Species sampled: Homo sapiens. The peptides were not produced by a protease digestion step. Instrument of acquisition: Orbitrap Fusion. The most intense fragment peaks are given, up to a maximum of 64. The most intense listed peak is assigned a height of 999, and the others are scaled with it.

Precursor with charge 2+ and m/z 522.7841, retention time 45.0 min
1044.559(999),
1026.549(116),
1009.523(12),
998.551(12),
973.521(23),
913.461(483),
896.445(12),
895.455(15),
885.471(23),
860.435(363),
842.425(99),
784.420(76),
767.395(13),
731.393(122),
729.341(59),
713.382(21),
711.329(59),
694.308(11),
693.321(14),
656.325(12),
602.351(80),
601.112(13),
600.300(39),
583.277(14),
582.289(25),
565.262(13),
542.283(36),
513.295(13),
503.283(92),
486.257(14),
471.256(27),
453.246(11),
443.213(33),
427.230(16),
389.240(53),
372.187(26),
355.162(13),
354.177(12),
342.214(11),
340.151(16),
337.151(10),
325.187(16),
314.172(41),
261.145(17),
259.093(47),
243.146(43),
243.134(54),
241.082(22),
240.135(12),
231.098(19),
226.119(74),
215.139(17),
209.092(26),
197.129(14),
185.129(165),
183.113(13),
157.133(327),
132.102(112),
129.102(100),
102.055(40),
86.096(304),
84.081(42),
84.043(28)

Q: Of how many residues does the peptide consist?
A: The peptide is 9 residues long.

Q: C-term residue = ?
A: Leucine or isoleucine, L/I.

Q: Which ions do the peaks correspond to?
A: 1044.559 parent; 913.461 b8; 860.435 y7; 157.133 a2; 86.096 L/I immonium; 185.129 b2; 731.393 y6; 132.102 y1; 842.425 y7-H2O; 503.283 y4; 602.351 y5; 784.420 b7; 243.134 y2-H2O; 389.240 y3; 259.093 int EE; 243.146 int NK; 84.081 K-NH3 immonium; 314.172 b3; 102.055 E immonium; 542.283 b5; 443.213 b4; 84.043 E-H2O immonium; 471.256 int EVNK; 372.187 int NKE; 885.471 a8; 973.521 y8; 241.082 int EE-H2O; 713.382 y6-H2O; 231.098 int EE-CO; 261.145 y2; 895.455 b8-H2O; 486.257 y4-NH3; 767.395 b7-NH3; 354.177 int NKE-H2O; 656.325 b6; 896.445 b8-NH3; 342.214 int VNK

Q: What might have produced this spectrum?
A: ALEEVNKEL (near certain)

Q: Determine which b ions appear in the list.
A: b2, b3, b4, b5, b6, b7 and b8.

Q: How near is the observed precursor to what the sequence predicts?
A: Calc. m/z 522.7822, error +3.6 ppm.

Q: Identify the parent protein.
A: Uncharacterized protein C19orf44 (C19orf44, Q9H6X5), residues 649 to 657.